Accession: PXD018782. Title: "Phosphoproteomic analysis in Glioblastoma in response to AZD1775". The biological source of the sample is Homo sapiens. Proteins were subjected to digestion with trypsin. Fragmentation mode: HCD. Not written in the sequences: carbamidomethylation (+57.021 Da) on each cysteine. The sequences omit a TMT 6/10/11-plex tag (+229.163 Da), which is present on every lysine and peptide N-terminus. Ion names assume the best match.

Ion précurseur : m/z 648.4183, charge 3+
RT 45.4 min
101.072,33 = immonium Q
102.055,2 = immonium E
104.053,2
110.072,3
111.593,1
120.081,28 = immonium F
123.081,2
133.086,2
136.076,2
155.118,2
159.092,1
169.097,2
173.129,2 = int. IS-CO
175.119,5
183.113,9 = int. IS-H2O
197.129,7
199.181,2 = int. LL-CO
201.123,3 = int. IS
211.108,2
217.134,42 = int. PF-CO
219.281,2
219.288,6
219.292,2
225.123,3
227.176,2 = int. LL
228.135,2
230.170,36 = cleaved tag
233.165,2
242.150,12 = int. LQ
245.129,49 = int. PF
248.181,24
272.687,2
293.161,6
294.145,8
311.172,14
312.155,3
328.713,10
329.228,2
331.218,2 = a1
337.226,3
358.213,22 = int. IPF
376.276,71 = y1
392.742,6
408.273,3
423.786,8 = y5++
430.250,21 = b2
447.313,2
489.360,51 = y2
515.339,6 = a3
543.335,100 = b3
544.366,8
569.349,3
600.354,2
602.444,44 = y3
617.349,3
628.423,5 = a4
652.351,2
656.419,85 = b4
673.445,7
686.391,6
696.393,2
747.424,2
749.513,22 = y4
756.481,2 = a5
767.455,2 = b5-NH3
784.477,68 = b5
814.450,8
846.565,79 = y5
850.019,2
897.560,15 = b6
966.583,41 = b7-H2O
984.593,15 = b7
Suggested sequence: EALLQISIPFLLK, 99%
Mods: only the fixed ones; Formula: C88[13C]8H161N17[15N]2O22; Monoisotopic mass: 1942.2273 Da; Precursor mass error: +3.0 ppm; Explained intensity: 84%; Bond coverage: 11 of 12; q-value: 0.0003; Protein match: Protein Niban 2 (NIBAN2, Q96TA1); Location: 494-506; Organism: Homo sapiens; Observed mass: 1942.233 Da; Residues the ladder does not order: E1-A2